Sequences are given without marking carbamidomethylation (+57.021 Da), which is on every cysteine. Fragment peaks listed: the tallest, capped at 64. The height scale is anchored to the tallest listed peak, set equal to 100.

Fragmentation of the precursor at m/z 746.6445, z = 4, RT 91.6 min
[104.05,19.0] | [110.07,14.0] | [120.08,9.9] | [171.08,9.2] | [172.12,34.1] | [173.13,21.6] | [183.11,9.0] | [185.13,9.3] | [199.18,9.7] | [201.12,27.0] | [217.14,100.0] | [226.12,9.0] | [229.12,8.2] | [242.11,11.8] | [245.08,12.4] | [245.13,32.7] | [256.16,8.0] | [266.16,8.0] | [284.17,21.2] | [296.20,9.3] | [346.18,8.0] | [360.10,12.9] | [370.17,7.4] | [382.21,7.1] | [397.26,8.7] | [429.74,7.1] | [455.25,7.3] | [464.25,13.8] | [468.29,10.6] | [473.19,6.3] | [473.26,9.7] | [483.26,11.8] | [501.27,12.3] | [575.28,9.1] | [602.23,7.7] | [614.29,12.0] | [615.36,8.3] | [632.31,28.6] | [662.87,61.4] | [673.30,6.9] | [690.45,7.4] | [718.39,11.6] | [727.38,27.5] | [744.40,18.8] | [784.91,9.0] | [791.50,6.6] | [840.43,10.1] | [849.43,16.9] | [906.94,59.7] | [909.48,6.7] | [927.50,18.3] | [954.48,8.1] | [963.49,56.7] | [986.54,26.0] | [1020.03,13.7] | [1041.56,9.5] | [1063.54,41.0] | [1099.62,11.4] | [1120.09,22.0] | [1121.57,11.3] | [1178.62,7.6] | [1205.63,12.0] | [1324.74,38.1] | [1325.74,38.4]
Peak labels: 104.05 [Imm-M], 110.07 [Imm-H], 120.08 [Imm-F], 173.13 [int IS-CO], 183.11 [int IS-H2O], 185.13 [int AL], 201.12 [int IS], 217.14 [a(2)+], 229.12 [int LD], 245.08 [int DE], 245.13 [b(2)+], 266.16 [int HK], 346.18 [b(3)+], 360.10 [int DED], 397.26 [y(3)+], 575.28 [b(6)+], 614.29 [b(7)-H2O+], 632.31 [b(7)+], 662.87 [y(11)++], 718.39 [y(12)-H2O++], 727.38 [b(8)-H2O+], 784.91 [y(13)++], 840.43 [y(14)-H2O++], 849.43 [y(14)++], 906.94 [y(15)++], 927.50 [b(10)-H2O+], 954.48 [y(16)-H2O++], 963.49 [y(16)++], 1020.03 [y(17)++], 1063.54 [y(18)++], 1120.09 [y(19)++], 1324.74 [y(11)+], 1325.74 [y(11)+ 13C]
First choice: MITSAAGIISLLDEDEPQ[+0.9840]LKEFALHKL
Confidence: strong, 90%
Mods: deamidation on Q18
Chemical formula: C134H219N31O43S
Calculated monoisotopic mass: 2982.5624 Da
Error: -4.5 ppm
Share of listed intensity explained: 69%
Bonds covered: 13 of 26
From protein: 26S proteasome non-ATPase regulatory subunit 1 (PSMD1, Q99460)
Precursor neutral mass: 2982.549 Da

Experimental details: The sample under study is from Homo sapiens. The sample: extract: diGly (K-epsilon-GG) ubiquitin remnant enrichment; method: triplex SILAC (light/medium/heavy), basic reversed-phase fractionation, Q Exactive; silac mix: light DMSO, medium lenalidomide 1 uM, heavy lenalidomide 10 uM; fraction: 5. Ion dissociation was performed by HCD.